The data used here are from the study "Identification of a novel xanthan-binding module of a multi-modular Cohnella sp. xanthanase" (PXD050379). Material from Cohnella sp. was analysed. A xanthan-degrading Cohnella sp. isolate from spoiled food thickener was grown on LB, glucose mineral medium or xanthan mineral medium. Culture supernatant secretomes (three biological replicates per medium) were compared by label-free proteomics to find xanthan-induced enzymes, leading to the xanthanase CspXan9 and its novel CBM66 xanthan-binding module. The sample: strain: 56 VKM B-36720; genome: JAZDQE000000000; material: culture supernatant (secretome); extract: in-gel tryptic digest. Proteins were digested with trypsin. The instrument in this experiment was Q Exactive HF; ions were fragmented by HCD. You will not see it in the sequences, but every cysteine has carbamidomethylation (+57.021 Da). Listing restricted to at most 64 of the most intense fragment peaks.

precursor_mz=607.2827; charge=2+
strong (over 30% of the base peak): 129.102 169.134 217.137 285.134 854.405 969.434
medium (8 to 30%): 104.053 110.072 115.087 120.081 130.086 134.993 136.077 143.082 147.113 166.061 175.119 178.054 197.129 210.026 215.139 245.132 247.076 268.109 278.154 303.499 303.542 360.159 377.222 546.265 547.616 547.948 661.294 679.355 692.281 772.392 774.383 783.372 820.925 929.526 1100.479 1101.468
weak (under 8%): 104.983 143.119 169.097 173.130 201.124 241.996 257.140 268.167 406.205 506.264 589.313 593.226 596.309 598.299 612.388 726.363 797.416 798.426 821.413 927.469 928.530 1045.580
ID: IMDAGGYEVMK, 99%
Chemical formula: C52H84N12O17S2; Calculated monoisotopic mass: 1212.5519 Da; Error: -0.9 ppm; Matched intensity: 46%; Protein match: 3-hexulose-6-phosphate synthase (hxlA, A0ABT6TMD1); Position in protein: 62-72; Order not shown by the fragments: G5-Y7
Marked peaks:
m/z 104.053: imm M
m/z 129.102: y1-H2O
m/z 130.086: y1-NH3
m/z 136.077: imm Y
m/z 147.113: y1
m/z 217.137: a2
m/z 245.132: b2
m/z 247.076: internal-MD
m/z 278.154: y2
m/z 360.159: b3
m/z 377.222: y3
m/z 506.264: y4
m/z 783.372: y7
m/z 854.405: y8
m/z 969.434: y9
m/z 1100.479: y10